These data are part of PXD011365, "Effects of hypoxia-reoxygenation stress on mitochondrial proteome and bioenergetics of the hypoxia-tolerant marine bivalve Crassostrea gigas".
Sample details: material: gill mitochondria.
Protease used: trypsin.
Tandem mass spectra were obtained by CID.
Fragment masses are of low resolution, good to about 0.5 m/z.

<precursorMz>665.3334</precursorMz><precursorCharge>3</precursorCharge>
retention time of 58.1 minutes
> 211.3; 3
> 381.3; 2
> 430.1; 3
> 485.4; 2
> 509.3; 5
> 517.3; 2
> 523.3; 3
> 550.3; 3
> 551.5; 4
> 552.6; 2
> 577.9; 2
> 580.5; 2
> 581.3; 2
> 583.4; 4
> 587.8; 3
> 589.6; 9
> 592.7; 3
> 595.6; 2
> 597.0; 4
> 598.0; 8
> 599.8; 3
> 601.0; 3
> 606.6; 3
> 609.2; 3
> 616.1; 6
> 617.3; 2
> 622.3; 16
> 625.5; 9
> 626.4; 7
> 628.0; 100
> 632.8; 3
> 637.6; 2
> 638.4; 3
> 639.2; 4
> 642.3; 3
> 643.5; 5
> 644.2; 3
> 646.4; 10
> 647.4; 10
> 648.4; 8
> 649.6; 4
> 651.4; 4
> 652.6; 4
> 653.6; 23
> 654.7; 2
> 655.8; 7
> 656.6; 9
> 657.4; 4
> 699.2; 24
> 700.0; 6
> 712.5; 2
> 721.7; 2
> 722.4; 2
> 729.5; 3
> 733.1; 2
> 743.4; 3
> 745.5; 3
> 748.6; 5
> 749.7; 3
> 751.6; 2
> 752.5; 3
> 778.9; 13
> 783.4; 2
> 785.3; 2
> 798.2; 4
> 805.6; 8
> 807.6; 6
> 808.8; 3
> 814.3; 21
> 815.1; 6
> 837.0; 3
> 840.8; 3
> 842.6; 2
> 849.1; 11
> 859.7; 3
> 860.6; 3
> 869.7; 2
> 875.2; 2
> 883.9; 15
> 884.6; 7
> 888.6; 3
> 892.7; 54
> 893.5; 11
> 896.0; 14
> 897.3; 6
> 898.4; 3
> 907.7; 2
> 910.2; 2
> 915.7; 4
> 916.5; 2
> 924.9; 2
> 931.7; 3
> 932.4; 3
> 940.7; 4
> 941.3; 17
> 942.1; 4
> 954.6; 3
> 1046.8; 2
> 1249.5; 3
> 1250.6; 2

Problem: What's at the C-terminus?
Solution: Lysine (K).

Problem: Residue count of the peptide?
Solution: Number of residues: 18.

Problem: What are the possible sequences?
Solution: LPSSNVFGFGENVHQSFK (99%)

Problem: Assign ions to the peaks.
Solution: {"211.3": "b2", "381.3": "y3", "509.3": "y4", "589.6": "y16-H2O(3+) or y16-NH3(3+)", "625.5": "y11(2+) or b12(2+)", "628.0": "y17(3+)", "646.4": "y5", "699.2": "y12(2+)", "849.1": "y15(2+)", "883.9": "y16-NH3(2+) or y16-H2O(2+)", "892.7": "y16(2+)", "941.3": "y17(2+)"}

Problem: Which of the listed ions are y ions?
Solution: y3, y4, y5, y12, y15, y16 and y17.